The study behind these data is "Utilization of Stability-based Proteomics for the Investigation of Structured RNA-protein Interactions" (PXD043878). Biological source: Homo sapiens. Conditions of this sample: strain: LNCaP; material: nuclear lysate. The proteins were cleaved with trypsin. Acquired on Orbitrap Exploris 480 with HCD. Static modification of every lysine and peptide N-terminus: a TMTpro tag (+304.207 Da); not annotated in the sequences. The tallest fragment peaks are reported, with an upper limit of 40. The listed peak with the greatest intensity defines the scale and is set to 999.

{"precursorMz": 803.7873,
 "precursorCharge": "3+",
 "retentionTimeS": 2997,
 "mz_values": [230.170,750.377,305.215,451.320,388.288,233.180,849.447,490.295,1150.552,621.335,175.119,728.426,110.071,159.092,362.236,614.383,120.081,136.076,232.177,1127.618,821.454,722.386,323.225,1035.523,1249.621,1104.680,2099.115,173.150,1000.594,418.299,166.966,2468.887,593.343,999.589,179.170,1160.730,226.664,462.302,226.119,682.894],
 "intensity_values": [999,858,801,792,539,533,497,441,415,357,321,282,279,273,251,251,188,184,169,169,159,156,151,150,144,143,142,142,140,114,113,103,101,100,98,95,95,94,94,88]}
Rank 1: GQMEVWDVKNYK (0.99)
Chemical formula: C91[13C]21H176N20[15N]6O29S
Error: +2.4 ppm
Matched intensity: 57%
Protein's organism: Homo sapiens
Measured neutral mass: 2408.340 Da
Ion assignments: 750.377 b4 | 305.215 tag ion | 451.320 y1 | 849.447 b5 | 490.295 b2 | 1150.552 b7 | 621.335 b3 | 728.426 y3 | 159.092 imm. W | 362.236 b1 | 614.383 y2 | 136.076 imm. Y | 821.454 a5 | 722.386 a4 | 1035.523 b6 | 1249.621 b8 | 593.343 a3 | 1160.730 y4 | 462.302 a2